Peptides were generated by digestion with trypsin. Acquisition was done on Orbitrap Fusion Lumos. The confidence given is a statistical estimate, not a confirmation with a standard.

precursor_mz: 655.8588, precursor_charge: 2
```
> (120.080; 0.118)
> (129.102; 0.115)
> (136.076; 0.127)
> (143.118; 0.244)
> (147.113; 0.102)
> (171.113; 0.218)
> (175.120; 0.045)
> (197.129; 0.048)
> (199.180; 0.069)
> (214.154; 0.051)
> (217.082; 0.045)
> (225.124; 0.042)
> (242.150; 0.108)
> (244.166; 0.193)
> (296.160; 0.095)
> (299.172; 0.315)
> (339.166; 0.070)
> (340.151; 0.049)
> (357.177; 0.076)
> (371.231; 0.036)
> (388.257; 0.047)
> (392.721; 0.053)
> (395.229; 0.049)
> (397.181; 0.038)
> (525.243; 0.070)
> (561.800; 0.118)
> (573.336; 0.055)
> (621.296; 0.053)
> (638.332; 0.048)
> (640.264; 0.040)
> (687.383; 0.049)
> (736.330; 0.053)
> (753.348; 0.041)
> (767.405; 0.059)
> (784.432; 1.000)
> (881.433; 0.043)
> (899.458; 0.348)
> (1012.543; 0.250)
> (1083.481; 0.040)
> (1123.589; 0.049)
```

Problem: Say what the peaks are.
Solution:
147.113 → y1
388.257 → y3
573.336 → y5
687.383 → y6
784.432 → y7
392.721 → y7^2
899.458 → y8
1012.543 → y9
171.113 → b2
299.172 → b3
129.102 → y1-H2O
371.231 → y3-NH3
767.405 → y7-NH3
561.800 → y10-H2O^2
395.229 → b4-NH3
143.118 → a2
214.154 → int. LQ-CO
242.150 → int. LQ
357.177 → int. QLD
397.181 → int. PNNA
525.243 → int. PNNAQ

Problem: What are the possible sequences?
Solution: GLQLDPNNAQLK
Assignment confidence: 0.99

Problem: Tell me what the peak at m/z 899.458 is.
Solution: Peak at m/z 899.458, assigned y8: the last 8 residues (DPNNAQLK), charge 1+.

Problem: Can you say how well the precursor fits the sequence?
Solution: Error in ppm: +3.1 (calculated m/z 655.8568).